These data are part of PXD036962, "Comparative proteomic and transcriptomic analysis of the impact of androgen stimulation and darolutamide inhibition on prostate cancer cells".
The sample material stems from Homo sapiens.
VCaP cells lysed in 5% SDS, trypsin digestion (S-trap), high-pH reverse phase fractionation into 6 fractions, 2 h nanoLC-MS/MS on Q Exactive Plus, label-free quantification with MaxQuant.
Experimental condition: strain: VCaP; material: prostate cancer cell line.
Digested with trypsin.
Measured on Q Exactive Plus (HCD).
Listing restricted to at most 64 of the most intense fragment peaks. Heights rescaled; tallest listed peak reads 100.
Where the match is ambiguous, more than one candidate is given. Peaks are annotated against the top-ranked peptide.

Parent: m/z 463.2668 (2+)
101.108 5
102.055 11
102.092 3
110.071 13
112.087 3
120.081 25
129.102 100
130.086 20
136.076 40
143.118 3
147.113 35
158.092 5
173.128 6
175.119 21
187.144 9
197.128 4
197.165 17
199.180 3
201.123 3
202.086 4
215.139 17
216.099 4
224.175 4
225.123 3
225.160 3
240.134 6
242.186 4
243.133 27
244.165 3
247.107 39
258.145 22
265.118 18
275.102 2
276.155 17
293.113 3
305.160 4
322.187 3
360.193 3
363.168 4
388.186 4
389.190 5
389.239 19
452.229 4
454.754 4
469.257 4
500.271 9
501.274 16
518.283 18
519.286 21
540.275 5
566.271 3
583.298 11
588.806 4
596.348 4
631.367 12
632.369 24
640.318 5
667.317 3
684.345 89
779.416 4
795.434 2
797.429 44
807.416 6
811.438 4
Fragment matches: y(1) (175.119), y(2) (322.187), y(3) (469.257), y(4) (583.298), y(5) (684.345), y(6) (797.429), b(2) (242.186), y(1)-17 (158.092), y(2)-17 (305.160), y(3)-17 (452.229), y(4)-17 (566.271), y(5)-17 (667.317), y(6)-18 (779.416), b(2)-18 (224.175), b(2)-17 (225.160), a(1) (101.108), p-17^2 (454.754), int TNF (363.168), imm(R-17) (112.087), imm(F) (120.081)
Likeliest peptide: KITNFFR
Certainty: high
Elemental formula: C44H68N12O10; Calculated mass: 924.5181 Da; Precursor mass error: +1.0 ppm; Matched intensity: 29%; Bond coverage: 6 of 6; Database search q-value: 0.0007; From protein: Caspase-3 (CASP3, P42574); Protein positions: 138-144